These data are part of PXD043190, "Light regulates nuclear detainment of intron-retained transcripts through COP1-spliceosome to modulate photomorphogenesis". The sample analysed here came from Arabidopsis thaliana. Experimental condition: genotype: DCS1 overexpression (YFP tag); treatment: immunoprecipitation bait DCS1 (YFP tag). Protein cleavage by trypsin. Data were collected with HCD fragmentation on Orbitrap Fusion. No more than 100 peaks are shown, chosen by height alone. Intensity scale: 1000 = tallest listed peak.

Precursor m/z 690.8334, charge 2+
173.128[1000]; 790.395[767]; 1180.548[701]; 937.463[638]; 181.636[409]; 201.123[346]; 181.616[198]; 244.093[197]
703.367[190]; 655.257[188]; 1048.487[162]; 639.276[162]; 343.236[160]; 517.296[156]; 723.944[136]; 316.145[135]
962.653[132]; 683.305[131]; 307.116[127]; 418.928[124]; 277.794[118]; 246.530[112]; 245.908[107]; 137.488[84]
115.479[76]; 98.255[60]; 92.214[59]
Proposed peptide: TVDQFSGESSPVK
Confidence: 99%
Alternative assignments: nothing close
Chemical formula: C59H93N15O23
Calculated monoisotopic mass: 1379.6569 Da
Explained intensity: 67%
Cleavages seen: 7 of 12
Neutral mass: 1379.652 Da
Fragment matches: 343.24 y(3), 517.30 y(5), 703.37 y(7), 790.40 y(8), 937.46 y(9), 1180.55 y(11), 201.12 b(2), 316.15 b(3), 1048.49 y(10)-NH3, 173.13 a(2), 244.09 DQ internal